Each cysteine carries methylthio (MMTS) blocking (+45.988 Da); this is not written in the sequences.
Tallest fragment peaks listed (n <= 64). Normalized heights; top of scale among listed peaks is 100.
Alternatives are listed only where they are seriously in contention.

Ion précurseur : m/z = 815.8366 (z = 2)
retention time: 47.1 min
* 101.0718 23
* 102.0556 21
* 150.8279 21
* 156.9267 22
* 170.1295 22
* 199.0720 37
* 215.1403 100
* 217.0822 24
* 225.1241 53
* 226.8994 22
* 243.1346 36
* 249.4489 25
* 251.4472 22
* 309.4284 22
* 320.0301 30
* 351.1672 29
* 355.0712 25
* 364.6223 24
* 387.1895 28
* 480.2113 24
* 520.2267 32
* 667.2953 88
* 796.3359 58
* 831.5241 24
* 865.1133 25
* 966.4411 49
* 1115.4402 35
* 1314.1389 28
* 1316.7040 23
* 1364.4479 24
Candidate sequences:
1. ELGSECGIEFDEEK | confident
Mods: only the fixed ones
Calculated monoisotopic mass: 1629.6538 Da
Share of listed intensity explained: 56%
Backbone bonds with an ion: 7 of 13
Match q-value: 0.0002
Protein's organism: Mus musculus
Measured neutral mass: 1629.659 Da
Order not fixed by the main ion series: E1-L2, G3-S4, G7-I8, D11-K14
Ion assignments: 102.06: a1; 199.07: internal SE-H2O; 215.14: a2; 217.08: internal SE; 225.12: b2-H2O; 243.13: b2; 387.19: b4; 520.23: y4; 667.30: y5; 796.34: y6; 966.44: y8; 1115.44: y9

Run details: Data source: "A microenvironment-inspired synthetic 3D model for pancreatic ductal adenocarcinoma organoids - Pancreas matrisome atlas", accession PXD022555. Sampled organism(s): Mus musculus. Sample details: strain: C57BL/6; material: pancreas; health: normal; extract: extracellular matrix proteins. Digestion: trypsin. Mass spectrometer: Q Exactive HF-X.